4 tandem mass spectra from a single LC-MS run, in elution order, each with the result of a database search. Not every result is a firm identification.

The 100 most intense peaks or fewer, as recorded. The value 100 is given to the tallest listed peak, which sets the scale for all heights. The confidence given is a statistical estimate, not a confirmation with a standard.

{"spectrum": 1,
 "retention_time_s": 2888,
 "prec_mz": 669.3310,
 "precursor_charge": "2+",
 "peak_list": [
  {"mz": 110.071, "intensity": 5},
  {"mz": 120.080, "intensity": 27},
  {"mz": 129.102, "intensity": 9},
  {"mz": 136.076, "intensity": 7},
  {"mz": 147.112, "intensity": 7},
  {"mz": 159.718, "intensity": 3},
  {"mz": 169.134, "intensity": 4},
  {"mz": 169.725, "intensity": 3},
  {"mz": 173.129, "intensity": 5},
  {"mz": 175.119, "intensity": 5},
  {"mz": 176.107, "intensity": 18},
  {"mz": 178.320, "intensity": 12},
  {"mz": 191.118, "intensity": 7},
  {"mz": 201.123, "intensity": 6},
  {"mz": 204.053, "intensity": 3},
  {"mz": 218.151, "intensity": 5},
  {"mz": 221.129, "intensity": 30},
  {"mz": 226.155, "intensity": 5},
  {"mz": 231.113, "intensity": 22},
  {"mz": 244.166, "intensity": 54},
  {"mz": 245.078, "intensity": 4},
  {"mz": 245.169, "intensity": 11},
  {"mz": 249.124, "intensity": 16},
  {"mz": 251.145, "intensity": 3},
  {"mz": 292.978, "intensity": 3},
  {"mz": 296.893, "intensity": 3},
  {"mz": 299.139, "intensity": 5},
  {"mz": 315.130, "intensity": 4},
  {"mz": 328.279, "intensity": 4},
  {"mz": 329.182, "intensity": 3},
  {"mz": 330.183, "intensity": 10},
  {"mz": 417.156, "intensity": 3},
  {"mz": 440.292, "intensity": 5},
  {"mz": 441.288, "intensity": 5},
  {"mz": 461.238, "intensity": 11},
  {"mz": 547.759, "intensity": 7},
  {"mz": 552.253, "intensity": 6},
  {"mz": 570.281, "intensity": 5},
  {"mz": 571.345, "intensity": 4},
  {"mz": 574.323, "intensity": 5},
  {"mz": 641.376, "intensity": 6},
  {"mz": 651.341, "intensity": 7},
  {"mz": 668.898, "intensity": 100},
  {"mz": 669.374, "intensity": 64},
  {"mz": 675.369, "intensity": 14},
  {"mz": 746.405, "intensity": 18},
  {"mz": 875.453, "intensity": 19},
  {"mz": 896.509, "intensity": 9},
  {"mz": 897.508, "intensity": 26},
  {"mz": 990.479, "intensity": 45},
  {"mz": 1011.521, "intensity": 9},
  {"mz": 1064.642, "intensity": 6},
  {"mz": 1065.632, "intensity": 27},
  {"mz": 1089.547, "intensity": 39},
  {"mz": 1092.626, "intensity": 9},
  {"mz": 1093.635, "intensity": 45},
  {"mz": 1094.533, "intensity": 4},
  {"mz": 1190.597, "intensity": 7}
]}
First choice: FTVDQ[Deamidated]ATLNEAK
Match confidence: firm
Identified fragments:
mz,ion
990.479,y9
1089.547,y10
221.129,a2
120.080,imm. F
231.113,b2-H2O
875.453,y8
746.405,y7
249.124,b2
675.369,y6
461.238,y4
330.183,b3-H2O
129.102,y1-H2O
1190.597,y11
147.112,y1
201.123,y2-NH3
218.151,y2
574.323,y5
245.078,internal DQ[Deamidated]
315.130,internal NEA
329.182,y3-H2O

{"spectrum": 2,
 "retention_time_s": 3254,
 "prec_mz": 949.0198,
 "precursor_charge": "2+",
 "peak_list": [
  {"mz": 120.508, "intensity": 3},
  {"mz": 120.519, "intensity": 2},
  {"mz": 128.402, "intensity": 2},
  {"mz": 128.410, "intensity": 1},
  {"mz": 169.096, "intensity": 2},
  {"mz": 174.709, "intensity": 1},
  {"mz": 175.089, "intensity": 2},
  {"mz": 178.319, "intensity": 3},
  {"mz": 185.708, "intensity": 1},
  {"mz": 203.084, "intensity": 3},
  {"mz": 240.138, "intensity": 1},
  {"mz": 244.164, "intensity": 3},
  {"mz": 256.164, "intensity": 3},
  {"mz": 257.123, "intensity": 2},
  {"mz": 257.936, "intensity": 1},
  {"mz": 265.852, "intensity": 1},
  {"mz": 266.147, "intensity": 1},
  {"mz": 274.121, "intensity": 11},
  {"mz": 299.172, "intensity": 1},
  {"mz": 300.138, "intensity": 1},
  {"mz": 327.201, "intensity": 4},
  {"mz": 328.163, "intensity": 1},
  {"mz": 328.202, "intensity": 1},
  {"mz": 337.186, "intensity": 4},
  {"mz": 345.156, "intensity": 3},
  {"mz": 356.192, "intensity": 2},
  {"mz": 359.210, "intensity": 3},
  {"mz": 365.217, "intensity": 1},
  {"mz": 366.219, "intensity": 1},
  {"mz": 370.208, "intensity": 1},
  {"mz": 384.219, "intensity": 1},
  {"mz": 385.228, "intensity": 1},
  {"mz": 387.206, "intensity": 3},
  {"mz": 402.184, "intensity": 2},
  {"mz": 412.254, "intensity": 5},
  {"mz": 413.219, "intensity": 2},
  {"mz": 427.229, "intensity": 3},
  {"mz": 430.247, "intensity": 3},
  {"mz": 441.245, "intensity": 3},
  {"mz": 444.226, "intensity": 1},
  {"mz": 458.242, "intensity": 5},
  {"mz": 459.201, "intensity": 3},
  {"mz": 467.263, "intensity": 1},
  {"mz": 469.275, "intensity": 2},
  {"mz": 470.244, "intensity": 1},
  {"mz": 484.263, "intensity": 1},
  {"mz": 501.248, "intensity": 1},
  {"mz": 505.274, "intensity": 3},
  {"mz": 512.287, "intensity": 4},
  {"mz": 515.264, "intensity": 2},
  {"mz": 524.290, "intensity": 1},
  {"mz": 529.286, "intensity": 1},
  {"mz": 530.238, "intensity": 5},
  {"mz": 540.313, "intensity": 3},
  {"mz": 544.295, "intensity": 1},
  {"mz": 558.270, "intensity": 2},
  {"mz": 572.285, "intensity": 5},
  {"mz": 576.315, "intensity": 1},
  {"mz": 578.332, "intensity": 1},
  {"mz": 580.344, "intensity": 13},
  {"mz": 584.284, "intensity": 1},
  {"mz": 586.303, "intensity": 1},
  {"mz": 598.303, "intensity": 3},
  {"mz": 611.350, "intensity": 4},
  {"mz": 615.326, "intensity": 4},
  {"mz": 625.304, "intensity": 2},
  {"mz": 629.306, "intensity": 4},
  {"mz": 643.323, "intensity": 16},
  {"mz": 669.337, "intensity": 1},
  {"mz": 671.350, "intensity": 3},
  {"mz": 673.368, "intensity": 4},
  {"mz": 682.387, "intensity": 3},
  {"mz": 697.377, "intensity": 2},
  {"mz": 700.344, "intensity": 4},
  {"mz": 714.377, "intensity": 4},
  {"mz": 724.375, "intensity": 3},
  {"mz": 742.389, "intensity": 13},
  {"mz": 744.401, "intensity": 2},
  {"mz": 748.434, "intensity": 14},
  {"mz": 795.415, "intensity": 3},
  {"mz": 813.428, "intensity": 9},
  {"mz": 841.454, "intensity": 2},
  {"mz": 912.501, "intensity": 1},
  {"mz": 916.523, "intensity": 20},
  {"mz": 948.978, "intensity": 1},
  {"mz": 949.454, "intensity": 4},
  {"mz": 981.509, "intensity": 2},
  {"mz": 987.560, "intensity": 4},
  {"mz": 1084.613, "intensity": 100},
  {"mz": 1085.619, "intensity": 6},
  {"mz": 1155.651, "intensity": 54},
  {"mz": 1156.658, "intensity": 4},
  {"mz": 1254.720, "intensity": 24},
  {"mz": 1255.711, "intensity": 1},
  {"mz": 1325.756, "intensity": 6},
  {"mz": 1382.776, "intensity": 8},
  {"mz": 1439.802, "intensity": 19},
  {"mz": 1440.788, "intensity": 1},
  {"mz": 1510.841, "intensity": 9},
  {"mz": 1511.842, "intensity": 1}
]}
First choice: MAALAGGAVAPAPAPAPAPAPK
Match confidence: firm
Identified fragments:
mz,ion
1084.613,y12
1155.651,y13
1254.720,y14
916.523,y10
1439.802,y17
643.323,b8
748.434,y8
742.389,b9
580.344,y6
274.121,b3
813.428,b10
1510.841,y18
1382.776,y16
1325.756,y15
1085.619,y12 iso1
572.285,b7
458.242,b5
412.254,y4
337.186,internal APAP
615.326,a8
1156.658,y13 iso1
987.560,y11
327.201,internal AALA
387.206,b4
256.164,internal AAL
505.274,internal PAPAPA
359.210,a4
244.164,y2
203.084,b2
724.375,b9-H2O
795.415,b10-H2O
430.247,a5
257.123,internal AGGA
515.264,b6
981.509,b12
175.089,a2
169.096,internal AP
1511.842,y18 iso1
578.332,y13 2+
266.147,internal PAP
328.202,internal AALA iso1
299.172,internal LAGG

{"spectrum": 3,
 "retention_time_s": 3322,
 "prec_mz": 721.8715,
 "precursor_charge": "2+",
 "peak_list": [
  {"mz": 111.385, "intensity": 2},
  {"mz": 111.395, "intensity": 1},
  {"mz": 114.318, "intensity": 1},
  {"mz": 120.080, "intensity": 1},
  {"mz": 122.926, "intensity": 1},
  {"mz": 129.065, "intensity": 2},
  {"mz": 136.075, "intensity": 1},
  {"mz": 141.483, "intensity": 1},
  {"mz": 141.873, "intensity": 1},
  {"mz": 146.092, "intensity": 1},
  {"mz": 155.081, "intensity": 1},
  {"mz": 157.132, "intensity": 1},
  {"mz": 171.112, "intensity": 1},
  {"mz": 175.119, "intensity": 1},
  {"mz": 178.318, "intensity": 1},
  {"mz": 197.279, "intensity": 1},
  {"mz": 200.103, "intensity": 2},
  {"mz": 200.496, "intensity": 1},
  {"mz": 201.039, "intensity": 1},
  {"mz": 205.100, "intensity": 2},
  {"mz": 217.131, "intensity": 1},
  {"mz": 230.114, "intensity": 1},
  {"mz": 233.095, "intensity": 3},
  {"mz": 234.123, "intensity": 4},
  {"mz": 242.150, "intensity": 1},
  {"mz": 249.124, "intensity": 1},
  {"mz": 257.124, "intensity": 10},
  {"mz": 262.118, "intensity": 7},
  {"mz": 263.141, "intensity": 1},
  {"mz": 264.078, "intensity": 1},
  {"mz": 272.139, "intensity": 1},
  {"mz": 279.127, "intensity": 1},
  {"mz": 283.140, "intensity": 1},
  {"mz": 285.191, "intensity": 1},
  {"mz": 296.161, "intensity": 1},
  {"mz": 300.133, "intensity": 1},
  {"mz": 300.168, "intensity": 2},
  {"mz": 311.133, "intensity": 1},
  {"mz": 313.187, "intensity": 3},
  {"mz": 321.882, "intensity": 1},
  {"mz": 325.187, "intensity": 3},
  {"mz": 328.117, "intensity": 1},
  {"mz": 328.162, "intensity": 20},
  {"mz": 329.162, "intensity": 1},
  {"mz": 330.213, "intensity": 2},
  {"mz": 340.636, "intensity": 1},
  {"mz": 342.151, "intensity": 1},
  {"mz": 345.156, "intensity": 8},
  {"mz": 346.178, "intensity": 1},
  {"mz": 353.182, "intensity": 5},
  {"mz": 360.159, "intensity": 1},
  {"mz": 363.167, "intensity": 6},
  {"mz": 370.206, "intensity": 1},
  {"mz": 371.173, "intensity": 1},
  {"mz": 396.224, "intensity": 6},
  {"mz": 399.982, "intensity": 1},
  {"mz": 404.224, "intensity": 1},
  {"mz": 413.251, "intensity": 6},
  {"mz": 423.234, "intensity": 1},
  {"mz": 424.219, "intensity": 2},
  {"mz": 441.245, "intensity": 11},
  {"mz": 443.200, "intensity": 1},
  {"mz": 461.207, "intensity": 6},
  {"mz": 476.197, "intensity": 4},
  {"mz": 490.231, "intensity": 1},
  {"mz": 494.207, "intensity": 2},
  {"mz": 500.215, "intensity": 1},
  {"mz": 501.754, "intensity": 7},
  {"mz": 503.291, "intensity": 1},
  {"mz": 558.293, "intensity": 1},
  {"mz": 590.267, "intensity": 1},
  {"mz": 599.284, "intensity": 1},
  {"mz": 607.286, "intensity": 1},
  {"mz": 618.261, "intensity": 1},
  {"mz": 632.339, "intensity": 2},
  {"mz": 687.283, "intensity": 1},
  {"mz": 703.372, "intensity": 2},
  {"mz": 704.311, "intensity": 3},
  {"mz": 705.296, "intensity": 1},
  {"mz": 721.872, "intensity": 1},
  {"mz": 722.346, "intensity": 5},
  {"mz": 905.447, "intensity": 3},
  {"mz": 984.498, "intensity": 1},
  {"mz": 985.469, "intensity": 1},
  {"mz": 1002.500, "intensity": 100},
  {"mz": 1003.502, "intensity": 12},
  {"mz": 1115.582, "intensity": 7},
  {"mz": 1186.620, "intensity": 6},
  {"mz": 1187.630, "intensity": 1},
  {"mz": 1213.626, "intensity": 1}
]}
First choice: GAQALPW[Oxidation]AEVTQR
Match confidence: fair
Identified fragments:
mz,ion
1002.500,y8
328.162,b4
1003.502,y8 iso1
441.245,b5
257.124,b3
1115.582,y9
501.754,y8 2+
413.251,a5
1186.620,y10
313.187,internal QAL
905.447,y7
129.065,b2
703.372,y6
200.103,internal AQ
424.219,b5-NH3
300.168,a4
632.339,y5
721.872,parent 2+
404.224,y3
503.291,y4
985.469,y8-NH3
423.234,b5-H2O
175.119,y1
300.133,internal PW[Oxidation]
500.215,internal PW[Oxidation]AE
1187.630,y10 iso1
371.173,internal PW[Oxidation]A
558.293,y9 2+
599.284,internal PW[Oxidation]AEV
272.139,internal PW[Oxidation]-CO
311.133,b4-NH3
329.162,b4 iso1
230.114,internal TQ

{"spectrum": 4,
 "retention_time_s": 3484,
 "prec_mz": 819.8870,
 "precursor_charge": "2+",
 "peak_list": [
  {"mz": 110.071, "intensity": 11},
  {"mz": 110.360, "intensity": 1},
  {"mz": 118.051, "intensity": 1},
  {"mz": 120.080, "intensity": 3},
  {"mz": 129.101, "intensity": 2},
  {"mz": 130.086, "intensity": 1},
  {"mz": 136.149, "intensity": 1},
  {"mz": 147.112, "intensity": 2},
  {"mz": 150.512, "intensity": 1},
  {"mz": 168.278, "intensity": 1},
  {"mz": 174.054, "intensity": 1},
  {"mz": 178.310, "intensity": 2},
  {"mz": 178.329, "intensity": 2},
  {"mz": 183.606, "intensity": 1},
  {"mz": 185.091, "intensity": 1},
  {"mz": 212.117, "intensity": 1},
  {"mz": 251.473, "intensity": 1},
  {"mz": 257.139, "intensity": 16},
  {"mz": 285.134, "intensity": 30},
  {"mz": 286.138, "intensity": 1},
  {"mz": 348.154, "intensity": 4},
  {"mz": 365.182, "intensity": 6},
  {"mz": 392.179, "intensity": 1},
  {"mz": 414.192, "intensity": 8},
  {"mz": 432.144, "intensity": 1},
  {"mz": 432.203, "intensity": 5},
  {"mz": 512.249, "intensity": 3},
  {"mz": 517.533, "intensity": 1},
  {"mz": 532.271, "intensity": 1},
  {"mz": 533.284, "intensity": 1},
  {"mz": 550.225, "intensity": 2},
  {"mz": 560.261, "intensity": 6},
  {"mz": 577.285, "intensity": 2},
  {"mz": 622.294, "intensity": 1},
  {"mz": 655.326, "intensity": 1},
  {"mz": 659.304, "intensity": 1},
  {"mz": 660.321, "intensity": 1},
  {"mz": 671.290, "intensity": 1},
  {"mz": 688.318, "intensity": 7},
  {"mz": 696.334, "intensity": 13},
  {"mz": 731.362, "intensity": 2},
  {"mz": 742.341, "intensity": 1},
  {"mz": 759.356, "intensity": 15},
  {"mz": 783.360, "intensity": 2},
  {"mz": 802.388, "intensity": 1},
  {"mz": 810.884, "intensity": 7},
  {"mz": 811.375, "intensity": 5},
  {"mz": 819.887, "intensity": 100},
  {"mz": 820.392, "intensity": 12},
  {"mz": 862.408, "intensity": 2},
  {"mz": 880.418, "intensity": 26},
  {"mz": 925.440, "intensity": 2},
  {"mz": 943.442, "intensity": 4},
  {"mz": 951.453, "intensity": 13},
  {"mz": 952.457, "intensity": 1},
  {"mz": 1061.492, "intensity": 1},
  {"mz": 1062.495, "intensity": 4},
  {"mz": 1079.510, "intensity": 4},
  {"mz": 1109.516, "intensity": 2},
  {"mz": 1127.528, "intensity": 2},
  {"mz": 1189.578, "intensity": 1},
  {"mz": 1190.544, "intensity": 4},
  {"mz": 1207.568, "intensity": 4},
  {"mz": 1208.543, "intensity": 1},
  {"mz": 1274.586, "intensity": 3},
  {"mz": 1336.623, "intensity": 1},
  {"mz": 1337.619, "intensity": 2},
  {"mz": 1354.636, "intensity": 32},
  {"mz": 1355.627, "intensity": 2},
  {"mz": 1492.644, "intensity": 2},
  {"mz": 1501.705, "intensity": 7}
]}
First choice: HFFQQAPSPSFW[Dioxidation]K
Match confidence: good
Identified fragments:
mz,ion
819.887,parent 2+
1354.636,y11
285.134,b2
880.418,y7
257.139,a2
759.356,b6
696.334,y5
951.453,y8
820.392,parent 2+ iso1
110.071,imm. H
414.192,b3-H2O
810.884,parent-H2O 2+
1501.705,y12
688.318,b5
560.261,b4
365.182,y2
811.375,parent-NH3 2+
432.203,b3
1207.568,y10
1079.510,y9
1190.544,y10-NH3
943.442,b8
1062.495,y9-NH3
348.154,y2-NH3
512.249,y3
1274.586,b11
120.080,imm. F
1127.528,b10
862.408,y7-H2O
925.440,b8-H2O
147.112,y1
1492.644,b12
783.360,y6
129.101,y1-H2O
1109.516,b10-H2O
1337.619,y11-NH3
731.362,a6
550.225,internal PSFW[Dioxidation]
660.321,a5
1336.623,y11-H2O
130.086,y1-NH3
185.091,internal PS
671.290,b5-NH3
952.457,y8 iso1
1061.492,y9-H2O
286.138,b2 iso1

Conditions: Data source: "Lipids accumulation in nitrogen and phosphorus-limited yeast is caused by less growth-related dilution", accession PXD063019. Species listed for the study: Yarrowia lipolytica and Rhodotorula toruloides. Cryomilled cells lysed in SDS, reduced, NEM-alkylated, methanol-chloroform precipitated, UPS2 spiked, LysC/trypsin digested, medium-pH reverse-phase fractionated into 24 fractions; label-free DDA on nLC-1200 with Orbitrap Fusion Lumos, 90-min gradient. Recorded for this sample: strain: IFO0880; material: cells; method: label-free data-dependent acquisition, Orbitrap Fusion Lumos. Cleaved with trypsin. The experiment used HCD for fragmentation.